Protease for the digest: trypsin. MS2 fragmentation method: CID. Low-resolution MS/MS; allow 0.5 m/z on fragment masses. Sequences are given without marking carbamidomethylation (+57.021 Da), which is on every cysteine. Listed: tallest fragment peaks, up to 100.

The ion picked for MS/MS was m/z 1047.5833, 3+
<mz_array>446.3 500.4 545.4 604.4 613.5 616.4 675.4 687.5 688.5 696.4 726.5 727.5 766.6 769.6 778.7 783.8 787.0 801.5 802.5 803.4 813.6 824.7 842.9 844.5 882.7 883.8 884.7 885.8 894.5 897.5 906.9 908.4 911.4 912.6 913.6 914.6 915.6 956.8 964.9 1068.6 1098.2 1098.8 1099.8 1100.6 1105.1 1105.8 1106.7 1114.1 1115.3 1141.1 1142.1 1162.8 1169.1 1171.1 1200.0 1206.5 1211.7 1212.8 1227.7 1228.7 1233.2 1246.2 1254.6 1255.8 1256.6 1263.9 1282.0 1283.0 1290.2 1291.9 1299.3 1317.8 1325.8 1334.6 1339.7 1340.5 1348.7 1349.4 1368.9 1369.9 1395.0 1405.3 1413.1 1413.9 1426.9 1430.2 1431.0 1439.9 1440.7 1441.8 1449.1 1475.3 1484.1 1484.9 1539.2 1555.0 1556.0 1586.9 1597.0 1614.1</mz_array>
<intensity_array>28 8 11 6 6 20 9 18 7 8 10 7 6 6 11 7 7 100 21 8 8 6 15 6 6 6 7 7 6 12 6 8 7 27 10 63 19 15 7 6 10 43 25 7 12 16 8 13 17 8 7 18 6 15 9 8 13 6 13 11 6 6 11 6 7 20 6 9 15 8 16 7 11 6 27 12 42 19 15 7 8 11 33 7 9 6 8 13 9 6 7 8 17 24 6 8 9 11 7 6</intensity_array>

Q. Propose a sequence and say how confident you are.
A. {"KIEEIISVIDDIAFQTNLLALNAAVEAAR": 0.99}

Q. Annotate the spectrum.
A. 446.3 y4; 500.4 b4; 545.4 y5; 613.5 b5; 616.4 y6; 687.5 y7; 688.5 y7 M+1; 726.5 b6; 801.5 y8; 802.5 y8 M+1; 813.6 b7; 894.5 b8-18; 897.5 y9-17; 912.6 b8; 913.6 b8 M+1; 914.6 y9; 915.6 y9 M+1; 956.8 b17-18(2+); 1098.8 y11; 1099.8 y11 M+1; 1114.1 b20(2+); 1115.3 y21(2+); 1171.1 b21(2+); 1211.7 y12; 1212.8 y12 M+1; 1227.7 b22(2+) or a11; 1325.8 y13; 1348.7 b25(2+); 1368.9 b12; 1369.9 b12 M+1; 1413.1 b26(2+); 1426.9 y14; 1439.9 b13; 1440.7 b13 M+1; 1484.1 b28(2+); 1555.0 y15; 1556.0 y15 M+1; 1586.9 b14

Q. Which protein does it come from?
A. Chemotaxis protein (AZI87_11330, A0A162G735, Bdellovibrio bacteriovorus), residues 325 to 353 (not unique: other genes encoding it, 7).

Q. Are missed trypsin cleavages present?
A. 1 missed, following K1.

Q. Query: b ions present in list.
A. b4, b5, b6, b7, b8, b12, b13, b14, b20, b21, b25, b26 and b28.